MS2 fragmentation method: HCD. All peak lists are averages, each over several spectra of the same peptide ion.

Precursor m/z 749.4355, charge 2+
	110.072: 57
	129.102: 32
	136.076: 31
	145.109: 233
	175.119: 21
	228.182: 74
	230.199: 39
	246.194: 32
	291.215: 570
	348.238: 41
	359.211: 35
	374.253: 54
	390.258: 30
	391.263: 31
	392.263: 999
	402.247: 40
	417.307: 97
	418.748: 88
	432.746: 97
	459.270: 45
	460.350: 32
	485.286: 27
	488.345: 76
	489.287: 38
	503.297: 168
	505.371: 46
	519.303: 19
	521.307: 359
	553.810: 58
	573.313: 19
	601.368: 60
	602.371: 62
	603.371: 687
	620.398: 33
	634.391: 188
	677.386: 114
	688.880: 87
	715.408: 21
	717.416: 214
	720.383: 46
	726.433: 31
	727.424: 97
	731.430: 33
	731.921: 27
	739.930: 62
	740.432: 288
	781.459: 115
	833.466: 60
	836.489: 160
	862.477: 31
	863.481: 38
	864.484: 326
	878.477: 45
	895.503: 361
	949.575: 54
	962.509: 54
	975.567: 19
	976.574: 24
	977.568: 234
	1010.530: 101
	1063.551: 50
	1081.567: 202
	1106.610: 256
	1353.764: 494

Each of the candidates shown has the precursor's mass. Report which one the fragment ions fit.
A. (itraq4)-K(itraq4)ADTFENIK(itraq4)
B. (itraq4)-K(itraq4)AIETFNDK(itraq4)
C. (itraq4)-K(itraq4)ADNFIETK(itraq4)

Best fit: C
Looking at matched b and y ions, we get 7 for A, 5 for B and 19 for C.

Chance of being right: 99%
Assigned peaks: {"whole tag": 145.109, "y1": 291.215, "b4(2+)": 359.211, "y2-H2O": 374.253, "y2": 392.263, "b1": 417.307, "b5(2+)": 432.746, "a2": 460.350, "b2": 488.345, "b6(2+)": 489.287, "y3-H2O": 503.297, "y3": 521.307, "b7(2+)": 553.810, "b3": 603.371, "y4": 634.391, "b4": 717.416, "prec-H2O(2+)": 740.432, "y5": 781.459, "a5": 836.489, "b5": 864.484, "y6-NH3": 878.477, "y6": 895.503, "a6": 949.575, "b6": 977.568, "y7": 1010.530, "y8-H2O": 1063.551, "y8": 1081.567, "b7": 1106.610}